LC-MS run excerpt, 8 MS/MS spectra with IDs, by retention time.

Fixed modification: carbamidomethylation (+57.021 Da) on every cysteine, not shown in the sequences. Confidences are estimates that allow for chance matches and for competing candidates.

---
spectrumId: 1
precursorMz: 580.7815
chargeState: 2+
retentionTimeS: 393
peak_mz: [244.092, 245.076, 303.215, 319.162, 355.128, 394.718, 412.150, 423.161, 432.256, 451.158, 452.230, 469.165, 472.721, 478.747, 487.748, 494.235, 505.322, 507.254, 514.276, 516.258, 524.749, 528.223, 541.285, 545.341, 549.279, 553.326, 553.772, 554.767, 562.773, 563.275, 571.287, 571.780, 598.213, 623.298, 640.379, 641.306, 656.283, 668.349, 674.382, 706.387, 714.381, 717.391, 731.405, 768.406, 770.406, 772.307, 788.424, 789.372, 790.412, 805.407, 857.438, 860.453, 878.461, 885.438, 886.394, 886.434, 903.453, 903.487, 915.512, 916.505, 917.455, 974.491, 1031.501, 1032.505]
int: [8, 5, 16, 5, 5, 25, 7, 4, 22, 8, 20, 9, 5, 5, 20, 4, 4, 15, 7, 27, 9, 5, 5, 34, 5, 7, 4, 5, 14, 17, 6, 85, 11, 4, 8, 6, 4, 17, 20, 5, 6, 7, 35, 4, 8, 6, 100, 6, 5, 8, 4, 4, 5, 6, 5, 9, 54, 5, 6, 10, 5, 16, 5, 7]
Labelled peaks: [(303.215, "y2"), (432.256, "y3"), (545.341, "y4"), (674.382, "y5"), (731.405, "y6"), (788.424, "y7"), (394.718, "y7++"), (903.453, "y8"), (452.230, "y8++"), (974.491, "y9"), (487.748, "y9++"), (516.258, "y10++"), (714.381, "y6-NH3"), (885.438, "y8-H2O"), (886.434, "y8-NH3"), (478.747, "y9-H2O++"), (507.254, "y10-H2O++"), (355.128, "b4-H2O"), (412.150, "b5-H2O"), (469.165, "b6-H2O"), (598.213, "b7-H2O"), (571.780, "precursor-H2O++"), (244.092, "int GAD")]
Proposed peptide: EGADGGELEKR
ID confidence: confident
Mods: none | Calculated monoisotopic mass: 1159.5469 Da | Backbone bonds with an ion: 9 of 10

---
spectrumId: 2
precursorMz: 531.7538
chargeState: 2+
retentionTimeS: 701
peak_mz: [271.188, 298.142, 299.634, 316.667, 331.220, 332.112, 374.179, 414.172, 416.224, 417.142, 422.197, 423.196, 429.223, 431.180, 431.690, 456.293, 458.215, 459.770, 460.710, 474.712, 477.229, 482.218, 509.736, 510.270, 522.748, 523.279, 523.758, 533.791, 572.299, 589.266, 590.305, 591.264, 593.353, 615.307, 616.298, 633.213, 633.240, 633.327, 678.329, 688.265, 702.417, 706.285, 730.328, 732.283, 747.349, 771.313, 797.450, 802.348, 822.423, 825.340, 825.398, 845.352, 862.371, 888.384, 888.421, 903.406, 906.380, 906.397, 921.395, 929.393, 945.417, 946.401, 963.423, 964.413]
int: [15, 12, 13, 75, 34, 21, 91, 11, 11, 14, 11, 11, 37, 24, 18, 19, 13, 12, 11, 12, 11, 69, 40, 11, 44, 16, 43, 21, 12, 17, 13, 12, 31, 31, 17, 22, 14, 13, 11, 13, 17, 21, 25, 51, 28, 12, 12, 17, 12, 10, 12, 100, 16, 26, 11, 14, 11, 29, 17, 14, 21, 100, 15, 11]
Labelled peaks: [(331.220, "y2"), (316.667, "y4++"), (747.349, "y5"), (374.179, "y5++"), (862.371, "y6"), (431.690, "y6++"), (963.423, "y7"), (482.218, "y7++"), (431.180, "b4"), (732.283, "b6"), (888.384, "b7"), (429.223, "y3-NH3"), (615.307, "y4-NH3"), (730.328, "y5-NH3"), (845.352, "y6-NH3"), (945.417, "y7-H2O"), (946.401, "y7-NH3"), (298.142, "b3-H2O"), (522.748, "precursor-H2O++"), (417.142, "int DDW"), (458.215, "int WDR")]
Proposed peptide: VTDDWDRR
ID confidence: confident
Mods: none | Calculated monoisotopic mass: 1061.4890 Da | Backbone bonds with an ion: 6 of 7

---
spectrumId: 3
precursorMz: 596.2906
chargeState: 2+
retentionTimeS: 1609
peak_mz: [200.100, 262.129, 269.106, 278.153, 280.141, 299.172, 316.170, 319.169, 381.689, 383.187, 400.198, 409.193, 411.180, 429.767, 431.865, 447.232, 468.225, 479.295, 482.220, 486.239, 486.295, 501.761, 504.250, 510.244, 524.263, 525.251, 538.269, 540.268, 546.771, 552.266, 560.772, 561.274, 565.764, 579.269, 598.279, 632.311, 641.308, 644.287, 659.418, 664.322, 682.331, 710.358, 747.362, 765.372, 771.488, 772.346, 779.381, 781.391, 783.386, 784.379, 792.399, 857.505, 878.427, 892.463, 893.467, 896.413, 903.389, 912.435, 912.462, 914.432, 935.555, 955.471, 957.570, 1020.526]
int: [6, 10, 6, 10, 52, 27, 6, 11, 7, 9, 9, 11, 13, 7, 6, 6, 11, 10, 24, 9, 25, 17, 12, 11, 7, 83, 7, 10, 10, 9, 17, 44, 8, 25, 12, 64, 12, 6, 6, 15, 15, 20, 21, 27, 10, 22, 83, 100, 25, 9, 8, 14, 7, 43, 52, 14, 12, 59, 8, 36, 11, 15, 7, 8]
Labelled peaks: [(278.153, "y2"), (409.193, "y3"), (510.244, "y4"), (710.358, "y6"), (781.391, "y7"), (912.435, "y8"), (525.251, "y9++"), (560.772, "y10++"), (280.141, "b3"), (411.180, "b4"), (482.220, "b5"), (682.331, "b7"), (783.386, "b8"), (914.432, "b9"), (579.269, "y5-H2O"), (552.266, "y10-NH3++"), (262.129, "b3-H2O"), (664.322, "b7-H2O"), (765.372, "b8-H2O"), (383.187, "b8-H2O++"), (896.413, "b9-H2O"), (269.106, "int HM"), (316.170, "int MAL")]
Proposed peptide: AAHMALSTMMK
ID confidence: confident
Mods: none | Calculated monoisotopic mass: 1190.5610 Da | Backbone bonds with an ion: 8 of 10

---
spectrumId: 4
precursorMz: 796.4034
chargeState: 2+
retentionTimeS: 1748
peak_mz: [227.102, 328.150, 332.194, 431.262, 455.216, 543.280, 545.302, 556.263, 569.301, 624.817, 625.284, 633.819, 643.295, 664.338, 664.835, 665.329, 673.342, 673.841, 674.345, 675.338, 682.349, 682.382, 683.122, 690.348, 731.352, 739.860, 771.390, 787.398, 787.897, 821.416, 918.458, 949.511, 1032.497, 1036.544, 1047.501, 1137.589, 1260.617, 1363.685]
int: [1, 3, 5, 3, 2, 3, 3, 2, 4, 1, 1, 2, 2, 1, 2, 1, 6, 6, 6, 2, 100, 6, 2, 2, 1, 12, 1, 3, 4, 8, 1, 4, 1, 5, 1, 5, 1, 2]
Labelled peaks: [(332.194, "y3"), (431.262, "y4"), (545.302, "y5"), (674.345, "y6"), (821.416, "y7"), (949.511, "y8"), (1036.544, "y9"), (1137.589, "y10"), (569.301, "y10++"), (633.819, "y11++"), (1363.685, "y12"), (682.349, "y12++"), (739.860, "y13++"), (455.216, "b4"), (556.263, "b5"), (643.295, "b6"), (771.390, "b7"), (918.458, "b8"), (1047.501, "b9"), (1260.617, "b11"), (624.817, "y11-H2O++"), (673.342, "y12-H2O++"), (731.352, "y13-NH3++"), (625.284, "b6-H2O"), (787.398, "precursor-H2O++"), (787.897, "precursor-NH3++"), (227.102, "int PE"), (328.150, "int PET"), (543.280, "int PETSK"), (690.348, "int PETSKF"), (673.841, "y12-H2O++ M+1")]
Proposed peptide: IDPETSKFENVGQK
ID confidence: confident
Mods: none | Calculated monoisotopic mass: 1590.7890 Da | Backbone bonds with an ion: 11 of 13

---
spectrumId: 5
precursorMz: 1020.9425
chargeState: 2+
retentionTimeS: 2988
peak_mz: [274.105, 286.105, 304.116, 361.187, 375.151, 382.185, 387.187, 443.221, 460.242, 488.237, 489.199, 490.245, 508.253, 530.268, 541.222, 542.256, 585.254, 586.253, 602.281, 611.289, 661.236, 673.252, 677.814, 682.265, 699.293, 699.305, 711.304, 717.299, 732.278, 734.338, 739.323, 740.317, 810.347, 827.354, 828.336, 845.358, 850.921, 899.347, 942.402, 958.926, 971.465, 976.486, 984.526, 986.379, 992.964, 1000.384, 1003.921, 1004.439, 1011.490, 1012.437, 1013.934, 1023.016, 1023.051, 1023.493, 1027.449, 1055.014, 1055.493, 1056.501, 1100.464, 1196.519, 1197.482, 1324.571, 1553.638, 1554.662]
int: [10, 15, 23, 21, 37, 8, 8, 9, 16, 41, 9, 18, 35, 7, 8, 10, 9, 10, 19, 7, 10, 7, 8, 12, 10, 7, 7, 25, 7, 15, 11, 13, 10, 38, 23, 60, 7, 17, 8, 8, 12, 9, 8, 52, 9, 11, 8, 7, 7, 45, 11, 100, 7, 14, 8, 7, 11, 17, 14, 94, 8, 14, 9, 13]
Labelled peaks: [(361.187, "y3"), (508.253, "y4"), (739.323, "y6"), (899.347, "y7"), (1000.384, "y8"), (304.116, "b3"), (375.151, "b4"), (490.245, "y4-H2O"), (286.105, "b3-H2O"), (1023.493, "b10-H2O"), (1012.437, "precursor-NH3++"), (274.105, "int SDA")]
Proposed peptide: TSDAVNDQPITCCAFDAR
ID confidence: fairly confident
Mods: only the fixed ones | Calculated monoisotopic mass: 2039.8677 Da | Backbone bonds with an ion: 7 of 17

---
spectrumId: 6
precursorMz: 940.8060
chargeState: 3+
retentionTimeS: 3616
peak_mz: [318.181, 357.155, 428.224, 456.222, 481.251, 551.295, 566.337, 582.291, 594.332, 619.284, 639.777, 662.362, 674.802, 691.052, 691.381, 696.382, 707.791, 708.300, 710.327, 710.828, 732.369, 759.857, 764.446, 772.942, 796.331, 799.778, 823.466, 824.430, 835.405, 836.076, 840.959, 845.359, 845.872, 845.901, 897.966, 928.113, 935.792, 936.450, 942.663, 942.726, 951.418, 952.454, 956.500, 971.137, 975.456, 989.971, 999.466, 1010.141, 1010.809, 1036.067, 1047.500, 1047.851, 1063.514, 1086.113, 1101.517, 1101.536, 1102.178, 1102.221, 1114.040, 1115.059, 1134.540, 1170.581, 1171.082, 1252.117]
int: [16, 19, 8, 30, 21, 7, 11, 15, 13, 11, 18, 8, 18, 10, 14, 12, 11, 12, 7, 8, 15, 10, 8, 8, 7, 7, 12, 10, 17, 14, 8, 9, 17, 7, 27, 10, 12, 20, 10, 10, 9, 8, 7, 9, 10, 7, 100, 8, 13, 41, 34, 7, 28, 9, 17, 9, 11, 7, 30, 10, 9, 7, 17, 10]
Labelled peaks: [(707.791, "y12++"), (845.872, "y14++"), (999.466, "y17++"), (1063.514, "y18++"), (1114.040, "y19++"), (1170.581, "y20++"), (1252.117, "y21++"), (318.181, "b3"), (481.251, "b4"), (594.332, "b5"), (823.466, "b7"), (840.959, "b14++"), (566.337, "a5"), (708.300, "y12++ M+1"), (1171.082, "y20++ M+1")]
Proposed peptide: GFIYITKPPIYIHHDDVASCGFNR
ID confidence: fairly confident
Mods: only the fixed ones | Calculated monoisotopic mass: 2819.3854 Da | Backbone bonds with an ion: 8 of 23
Probable co-eluting peptide: NGGQVYLDGANMNAQVGLCRPGDYGSDVSHLNLHK, charge 4, m/z 939.95; its peaks: b5 456.222, b6 619.284, b7 732.369, b10 975.456

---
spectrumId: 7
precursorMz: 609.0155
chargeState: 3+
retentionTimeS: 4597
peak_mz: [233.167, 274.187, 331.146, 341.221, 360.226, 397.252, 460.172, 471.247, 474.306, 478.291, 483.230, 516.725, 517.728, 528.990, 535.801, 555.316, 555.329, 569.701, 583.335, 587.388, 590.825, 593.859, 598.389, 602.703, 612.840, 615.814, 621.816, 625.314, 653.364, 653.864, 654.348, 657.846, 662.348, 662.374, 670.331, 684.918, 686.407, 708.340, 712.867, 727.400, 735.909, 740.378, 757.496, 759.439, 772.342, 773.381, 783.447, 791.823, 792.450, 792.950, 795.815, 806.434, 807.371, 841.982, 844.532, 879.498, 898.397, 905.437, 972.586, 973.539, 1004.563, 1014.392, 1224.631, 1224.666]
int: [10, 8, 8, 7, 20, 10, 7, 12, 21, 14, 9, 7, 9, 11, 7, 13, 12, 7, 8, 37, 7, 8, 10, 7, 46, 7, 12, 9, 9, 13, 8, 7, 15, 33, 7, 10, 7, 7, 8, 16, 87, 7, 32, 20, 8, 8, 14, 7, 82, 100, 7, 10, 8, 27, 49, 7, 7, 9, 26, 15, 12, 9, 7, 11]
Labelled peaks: [(274.187, "y2"), (474.306, "y4"), (587.388, "y5"), (757.496, "y7"), (844.532, "y8"), (972.586, "y9"), (555.329, "y10++"), (1224.666, "y11"), (612.840, "y11++"), (662.374, "y12++"), (735.909, "y13++"), (792.450, "y14++"), (841.982, "y15++"), (653.364, "y12-H2O++"), (653.864, "y12-NH3++"), (727.400, "y13-NH3++"), (783.447, "y14-H2O++"), (360.226, "int VLF"), (792.950, "y14++ M+1")]
Proposed peptide: AAVLFVDHQSGLLSLVR
ID confidence: confident
Mods: none | Calculated monoisotopic mass: 1824.0258 Da | Backbone bonds with an ion: 12 of 16

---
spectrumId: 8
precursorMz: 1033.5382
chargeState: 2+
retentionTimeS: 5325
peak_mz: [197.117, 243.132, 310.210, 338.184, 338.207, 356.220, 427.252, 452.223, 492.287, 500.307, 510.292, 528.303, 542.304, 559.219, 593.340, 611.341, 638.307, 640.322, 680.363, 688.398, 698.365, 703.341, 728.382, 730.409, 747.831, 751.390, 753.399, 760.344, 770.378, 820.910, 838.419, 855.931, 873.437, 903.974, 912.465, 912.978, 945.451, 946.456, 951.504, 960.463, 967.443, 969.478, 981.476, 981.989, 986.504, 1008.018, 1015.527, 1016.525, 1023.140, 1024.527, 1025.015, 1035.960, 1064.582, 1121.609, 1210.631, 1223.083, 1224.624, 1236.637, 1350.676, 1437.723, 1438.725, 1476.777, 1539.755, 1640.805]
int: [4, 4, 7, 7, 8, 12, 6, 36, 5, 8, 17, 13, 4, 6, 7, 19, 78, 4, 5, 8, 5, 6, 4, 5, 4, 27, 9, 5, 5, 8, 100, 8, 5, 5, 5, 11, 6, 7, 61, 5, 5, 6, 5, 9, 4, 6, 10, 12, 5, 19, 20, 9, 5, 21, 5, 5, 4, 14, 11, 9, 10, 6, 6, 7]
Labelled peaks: [(338.184, "y2"), (452.223, "y3"), (638.307, "y4"), (751.390, "y5"), (838.419, "y6"), (951.504, "y7"), (1064.582, "y8"), (1121.609, "y9"), (1236.637, "y10"), (1350.676, "y11"), (1437.723, "y12"), (855.931, "y15++"), (912.465, "y16++"), (243.132, "b2"), (356.220, "b3"), (427.252, "b4"), (528.303, "b5"), (945.451, "b9"), (338.207, "b3-H2O"), (510.292, "b5-H2O"), (611.341, "b6-H2O"), (698.365, "b7-H2O"), (1210.631, "b12-H2O"), (500.307, "a5"), (1024.527, "precursor-H2O++"), (1025.015, "precursor-NH3++"), (946.456, "b9 M+1"), (1438.725, "y12 M+1")]
Proposed peptide: ELIATTSNDGLLSLWNYR
ID confidence: confident
Mods: none | Calculated monoisotopic mass: 2065.0480 Da | Backbone bonds with an ion: 15 of 17

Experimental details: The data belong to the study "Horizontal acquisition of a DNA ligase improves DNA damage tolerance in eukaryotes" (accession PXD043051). Organism: Adineta vaga. The sample: material: whole animal soluble protein extract. The digestion used trypsin. Instrument | timsTOF Pro.